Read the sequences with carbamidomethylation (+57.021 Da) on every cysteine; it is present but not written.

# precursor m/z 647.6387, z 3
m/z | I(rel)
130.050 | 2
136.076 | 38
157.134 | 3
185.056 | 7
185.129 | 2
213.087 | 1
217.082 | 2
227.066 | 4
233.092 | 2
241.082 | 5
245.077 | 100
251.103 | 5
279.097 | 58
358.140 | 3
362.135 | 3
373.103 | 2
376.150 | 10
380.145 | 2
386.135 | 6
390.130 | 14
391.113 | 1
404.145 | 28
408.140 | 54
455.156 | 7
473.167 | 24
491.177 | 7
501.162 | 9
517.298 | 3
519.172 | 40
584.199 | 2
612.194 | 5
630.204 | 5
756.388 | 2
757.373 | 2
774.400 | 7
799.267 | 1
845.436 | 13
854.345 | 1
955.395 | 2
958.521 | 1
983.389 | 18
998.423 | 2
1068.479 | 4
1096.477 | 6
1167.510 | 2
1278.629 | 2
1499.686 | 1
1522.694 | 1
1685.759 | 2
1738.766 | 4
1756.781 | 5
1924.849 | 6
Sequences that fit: {"ALEQHDCEIAQEIQEK": 0.90}
Molecular formula: C80H129N23O31S
Monoisotopic mass: 1939.8946 Da
Precursor mass error: -0.1 ppm
Explained intensity: 14%
Bonds covered: 7 of 15
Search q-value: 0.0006
Species: Mus musculus
Residues the ladder does not order: A1-L2, E3-Q4, H5-C7, Q11-E12, I13-K16
Labelled peaks: 157.13 a2 | 185.13 b2 | 517.30 y4 | 756.39 y6-H2O | 757.37 y6-NH3 | 774.40 y6 | 845.44 y7 | 854.35 b7 | 955.40 a8 | 958.52 y8 | 983.39 b8 | 1068.48 a9 | 1096.48 b9 | 1167.51 b10 | 1499.69 y12 | 1738.77 y14-H2O | 1756.78 y14

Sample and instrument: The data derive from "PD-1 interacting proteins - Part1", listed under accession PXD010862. Sampled organism(s): Mus musculus. Recorded for this sample: material: CD4+ effector T cells; extract: Strep-Tactin affinity purification of PD-1 complexes. The digesting enzyme was trypsin. Spectra were acquired on Orbitrap Fusion Lumos. Fragment peaks have been charge-reduced to 1+ wherever their charge could be determined.